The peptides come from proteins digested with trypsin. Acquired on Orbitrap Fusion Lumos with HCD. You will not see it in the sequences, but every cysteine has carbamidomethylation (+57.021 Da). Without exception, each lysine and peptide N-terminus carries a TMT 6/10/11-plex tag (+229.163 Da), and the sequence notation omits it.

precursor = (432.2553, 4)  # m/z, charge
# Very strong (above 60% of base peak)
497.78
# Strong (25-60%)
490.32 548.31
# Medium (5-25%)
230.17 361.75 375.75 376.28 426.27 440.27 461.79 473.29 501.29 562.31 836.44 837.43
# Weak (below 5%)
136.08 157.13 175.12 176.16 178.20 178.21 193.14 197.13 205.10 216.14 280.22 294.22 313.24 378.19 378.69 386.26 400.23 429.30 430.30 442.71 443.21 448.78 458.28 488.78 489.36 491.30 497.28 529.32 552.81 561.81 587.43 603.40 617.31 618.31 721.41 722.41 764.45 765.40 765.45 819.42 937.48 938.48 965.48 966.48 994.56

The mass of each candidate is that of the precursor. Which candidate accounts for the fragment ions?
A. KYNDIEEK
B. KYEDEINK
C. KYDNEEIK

Best fit: B
How many b and y ions match? 4 for A, 10 for B and 5 for C.

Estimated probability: 0.99
Peaks accounted for: y1 +K at 376.28, y2 +N at 490.32, y3 +I at 603.40, b1 +K at 587.43, b1(2+) at 294.22, b2(2+) +Y at 375.75, b3(2+) +E at 440.27, b4 +D at 994.56, b4(2+) at 497.78, b5(2+) +E at 562.31, y2-NH3 at 473.29, b4-H2O(2+) at 488.78, Imm-Y at 136.08, intact tag at 230.17